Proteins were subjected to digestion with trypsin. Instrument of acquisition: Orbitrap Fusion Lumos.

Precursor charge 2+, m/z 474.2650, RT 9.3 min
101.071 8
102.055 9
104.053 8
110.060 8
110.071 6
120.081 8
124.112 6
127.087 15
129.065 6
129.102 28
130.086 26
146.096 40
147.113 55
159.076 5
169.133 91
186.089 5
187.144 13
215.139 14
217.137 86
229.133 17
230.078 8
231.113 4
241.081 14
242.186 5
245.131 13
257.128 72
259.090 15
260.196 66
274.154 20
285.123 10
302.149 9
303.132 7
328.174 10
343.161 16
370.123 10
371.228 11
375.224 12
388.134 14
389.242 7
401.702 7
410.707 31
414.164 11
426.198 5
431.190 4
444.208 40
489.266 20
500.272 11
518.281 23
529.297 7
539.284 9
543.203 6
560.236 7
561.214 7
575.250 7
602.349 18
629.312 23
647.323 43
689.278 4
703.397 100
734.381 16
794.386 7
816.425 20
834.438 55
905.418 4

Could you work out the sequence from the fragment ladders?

Charge 2+ and m/z 474.2650 put the neutral mass of the precursor at 946.515 Da.

We read the y series from the C-terminus, starting from water plus a proton (19.018):
y1 147.113: +128.095 = K
y2 260.196: +113.083 = L/I
y3 375.224: +115.028 = D
y4 489.266: +114.042 = N
y5 602.349: +113.083 = L/I
y6 703.397: +101.048 = T
y7 834.438: +131.041 = M
What remains between the final y ion and the whole peptide (MH+)? 113.08 = L/I

Peptide match IMTLNDIK; calc. mass 946.516 Da. Telling L from I takes more than these masses.

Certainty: confident
Fragment annotation: 104.053 [imm(M)], 129.102 [y1-H2O], 130.086 [y1-NH3], 147.113 [y1], 217.137 [a2], 242.186 [y2-H2O], 245.131 [b2], 260.196 [y2], 343.161 [int LND], 375.224 [y3], 444.208 [int TLND], 489.266 [y4], 602.349 [y5], 703.397 [y6], 816.425 [y7-H2O], 834.438 [y7]